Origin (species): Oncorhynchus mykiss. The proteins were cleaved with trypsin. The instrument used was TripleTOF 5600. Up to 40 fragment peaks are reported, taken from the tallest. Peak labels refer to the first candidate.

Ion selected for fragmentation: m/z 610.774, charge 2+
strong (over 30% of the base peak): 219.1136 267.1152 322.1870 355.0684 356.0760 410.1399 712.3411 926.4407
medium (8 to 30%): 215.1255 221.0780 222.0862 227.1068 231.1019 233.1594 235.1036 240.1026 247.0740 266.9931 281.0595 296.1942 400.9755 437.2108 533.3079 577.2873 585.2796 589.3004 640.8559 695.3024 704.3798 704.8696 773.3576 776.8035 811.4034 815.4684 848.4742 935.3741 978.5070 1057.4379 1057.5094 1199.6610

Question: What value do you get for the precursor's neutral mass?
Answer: That works out to 1219.533 Da: (m/z − 1.00728) × 2.

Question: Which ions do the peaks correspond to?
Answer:
ion	m/z
y2+	322.19
y3+	437.21
y5+	712.34
y6+	811.40
y7+	926.44
b3+	410.14
y5-NH3+	695.30
a2+	267.12

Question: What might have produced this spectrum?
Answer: YMDVQFDFR (near certain, 99%)

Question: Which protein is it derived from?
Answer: Myosin Ic, paralog a (LOC110533773, A0A8C7UYI7), residues 269 to 277; the same sequence is also encoded elsewhere (other genes: 3).

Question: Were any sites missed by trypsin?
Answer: No missed cleavages.

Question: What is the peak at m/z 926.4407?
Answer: The peak at m/z 926.4407 belongs to y7+, i.e. the last 7 residues (DVQFDFR), charge 1+.